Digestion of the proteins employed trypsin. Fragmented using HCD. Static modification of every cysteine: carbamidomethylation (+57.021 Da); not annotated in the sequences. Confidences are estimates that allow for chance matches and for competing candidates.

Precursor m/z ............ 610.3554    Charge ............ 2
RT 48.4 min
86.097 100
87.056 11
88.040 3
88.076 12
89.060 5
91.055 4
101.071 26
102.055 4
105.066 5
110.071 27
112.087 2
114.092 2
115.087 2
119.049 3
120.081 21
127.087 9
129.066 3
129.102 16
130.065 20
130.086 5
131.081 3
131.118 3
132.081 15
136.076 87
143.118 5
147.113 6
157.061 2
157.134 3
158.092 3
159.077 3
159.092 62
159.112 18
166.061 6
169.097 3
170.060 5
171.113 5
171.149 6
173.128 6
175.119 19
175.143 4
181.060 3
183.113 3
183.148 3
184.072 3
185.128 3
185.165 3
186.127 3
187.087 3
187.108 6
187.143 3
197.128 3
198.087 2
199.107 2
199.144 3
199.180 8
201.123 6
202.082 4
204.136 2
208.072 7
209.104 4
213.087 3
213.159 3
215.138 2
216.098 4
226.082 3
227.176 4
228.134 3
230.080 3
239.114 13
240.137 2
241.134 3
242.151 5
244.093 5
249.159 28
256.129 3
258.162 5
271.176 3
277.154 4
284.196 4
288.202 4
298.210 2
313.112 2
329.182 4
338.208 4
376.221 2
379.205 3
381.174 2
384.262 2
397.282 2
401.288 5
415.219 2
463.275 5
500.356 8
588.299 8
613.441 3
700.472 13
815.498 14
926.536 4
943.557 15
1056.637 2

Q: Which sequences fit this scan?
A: YLQDSIVLIR
Confidence in the match: confident, 99%

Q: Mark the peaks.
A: y1 (175.12) | y2 (288.20) | y3 (401.29) | y4 (500.36) | y5 (613.44) | y6 (700.47) | y7 (815.50) | y8 (943.56) | y9 (1056.64) | b2 (277.15) | y1-NH3 (158.09) | y2-NH3 (271.18) | y3-NH3 (384.26) | y8-NH3 (926.54) | y8-H2O++ (463.28) | a2 (249.16) | int(DSIV) (415.22) | imm(L/I) (86.10) | imm(D) (88.04) | imm(Q) (101.07) | imm(R-NH3) (112.09) | imm(Y) (136.08)

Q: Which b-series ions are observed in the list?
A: b2.

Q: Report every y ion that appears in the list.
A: y1, y2, y3, y4, y5, y6, y7, y8 and y9.